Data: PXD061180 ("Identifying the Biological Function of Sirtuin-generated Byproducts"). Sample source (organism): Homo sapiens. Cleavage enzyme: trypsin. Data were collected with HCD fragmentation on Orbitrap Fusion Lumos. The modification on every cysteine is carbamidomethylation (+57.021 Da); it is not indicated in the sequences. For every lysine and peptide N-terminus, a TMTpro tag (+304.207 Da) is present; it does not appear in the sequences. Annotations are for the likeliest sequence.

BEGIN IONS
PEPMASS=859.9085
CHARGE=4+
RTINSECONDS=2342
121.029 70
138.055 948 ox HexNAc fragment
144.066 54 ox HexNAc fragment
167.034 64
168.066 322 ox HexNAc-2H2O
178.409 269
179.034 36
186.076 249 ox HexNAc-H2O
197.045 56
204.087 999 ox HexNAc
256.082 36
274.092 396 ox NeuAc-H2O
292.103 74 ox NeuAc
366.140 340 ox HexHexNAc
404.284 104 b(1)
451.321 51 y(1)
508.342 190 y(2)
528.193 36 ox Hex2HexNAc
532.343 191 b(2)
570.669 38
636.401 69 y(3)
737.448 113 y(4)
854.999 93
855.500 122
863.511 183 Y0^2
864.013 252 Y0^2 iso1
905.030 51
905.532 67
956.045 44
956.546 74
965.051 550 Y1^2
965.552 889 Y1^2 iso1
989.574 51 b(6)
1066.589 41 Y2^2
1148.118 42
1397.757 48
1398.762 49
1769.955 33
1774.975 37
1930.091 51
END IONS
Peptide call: VQPFN(HexNAc3Hex5NeuAc1)VTQGK
Confidence in the match: 0.90
Other candidates: none in contention
PTMs: an N-glycan of composition HexNAc3Hex5NeuAc1 on N5; Mass error: +0.1 ppm; Explained intensity: 83%; Bonds covered: 6 of 9; From protein: Lysosome-associated membrane glycoprotein 2 (LAMP2, P13473); Position in protein: 352-361; Species: Homo sapiens; Observed mass: 3435.605 Da; Order not fixed by the main ion series: P3-V6